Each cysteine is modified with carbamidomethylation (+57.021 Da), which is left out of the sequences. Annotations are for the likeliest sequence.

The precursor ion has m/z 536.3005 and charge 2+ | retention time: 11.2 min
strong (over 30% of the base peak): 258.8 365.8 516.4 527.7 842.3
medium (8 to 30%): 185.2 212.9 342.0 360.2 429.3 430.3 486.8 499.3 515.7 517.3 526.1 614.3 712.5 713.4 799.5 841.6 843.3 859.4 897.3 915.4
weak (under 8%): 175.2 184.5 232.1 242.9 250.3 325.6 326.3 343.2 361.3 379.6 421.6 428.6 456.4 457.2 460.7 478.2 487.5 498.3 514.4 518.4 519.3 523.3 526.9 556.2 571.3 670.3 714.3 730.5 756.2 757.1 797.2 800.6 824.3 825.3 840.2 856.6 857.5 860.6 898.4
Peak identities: 175.2 (y1), 185.2 (a2), 212.9 (b2), 232.1 (y2), 258.8 (y4++), 342.0 (b3), 360.2 (y3), 361.3 (y3 13C), 365.8 (y6++), 430.3 (y7++), 486.8 (y8++), 499.3 (y4-NH3), 516.4 (y4), 517.3 (y4 13C), 527.7 (prec-H2O++), 556.2 (b5), 614.3 (y5-NH3), 712.5 (b6), 713.4 (y6-NH3), 714.3 (y6-NH3 13C), 730.5 (y6), 842.3 (y7-NH3), 843.3 (y7-NH3 13C), 859.4 (y7), 860.6 (y7 13C), 897.3 (b8), 898.4 (b8 13C)
Best hit: VIEVDRQGR
Certainty: 99%
Other possibilities: none in contention
Precursor error: +3.0 ppm
Intensity explained: 71%
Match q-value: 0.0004
Source protein: Polyribonucleotide nucleotidyltransferase (pnp, A0A2T5IRH4)
Protein positions: 680-688
Species: Trichococcus patagoniensis
Neutral mass: 1070.586 Da

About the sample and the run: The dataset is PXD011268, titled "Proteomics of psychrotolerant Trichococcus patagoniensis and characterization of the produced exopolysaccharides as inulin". Organism of origin: Trichococcus patagoniensis. Experimental condition: strain: DSM 18806T; material: cells; treatment: growth at 0 °C; extract: French press lysate, in-gel tryptic digest; fraction: gel slice b. The protein sample was treated with trypsin for digestion. Instrument: LTQ Orbitrap, CID. Fragments were measured at unit resolution, so match them within 0.5 m/z.